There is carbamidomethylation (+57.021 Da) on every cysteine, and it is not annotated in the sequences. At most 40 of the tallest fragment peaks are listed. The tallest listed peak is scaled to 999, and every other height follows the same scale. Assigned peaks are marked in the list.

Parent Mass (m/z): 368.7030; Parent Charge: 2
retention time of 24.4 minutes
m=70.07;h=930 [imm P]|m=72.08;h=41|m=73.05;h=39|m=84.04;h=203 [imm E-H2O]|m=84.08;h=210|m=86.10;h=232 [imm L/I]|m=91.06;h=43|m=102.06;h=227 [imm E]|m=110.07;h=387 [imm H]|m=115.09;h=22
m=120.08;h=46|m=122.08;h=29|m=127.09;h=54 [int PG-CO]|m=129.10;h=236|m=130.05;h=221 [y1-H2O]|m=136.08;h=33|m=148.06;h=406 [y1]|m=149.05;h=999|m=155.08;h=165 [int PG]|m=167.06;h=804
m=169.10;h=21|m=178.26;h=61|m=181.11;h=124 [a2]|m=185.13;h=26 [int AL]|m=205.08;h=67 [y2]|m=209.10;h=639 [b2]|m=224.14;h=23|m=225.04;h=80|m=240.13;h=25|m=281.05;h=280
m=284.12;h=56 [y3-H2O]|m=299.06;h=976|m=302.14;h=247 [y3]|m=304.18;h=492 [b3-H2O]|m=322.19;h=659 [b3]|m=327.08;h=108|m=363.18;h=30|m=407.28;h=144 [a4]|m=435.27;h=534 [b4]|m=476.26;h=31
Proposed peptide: HALLPGE (confidence 99%)
Modifications: none; Share of listed intensity explained: 58%; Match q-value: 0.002; Neutral mass: 735.391 Da; Specificity: one end was not made by the enzyme; Order not fixed by the main ion series: H1-A2

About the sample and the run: Sample organism: Homo sapiens. Conditions of this sample: material: cell lysate affinity pull-down; extract: anti-HA pull-down. For digestion, Glu-C was used. For these measurements the instrument was Orbitrap Fusion Lumos and fragmentation was done by HCD.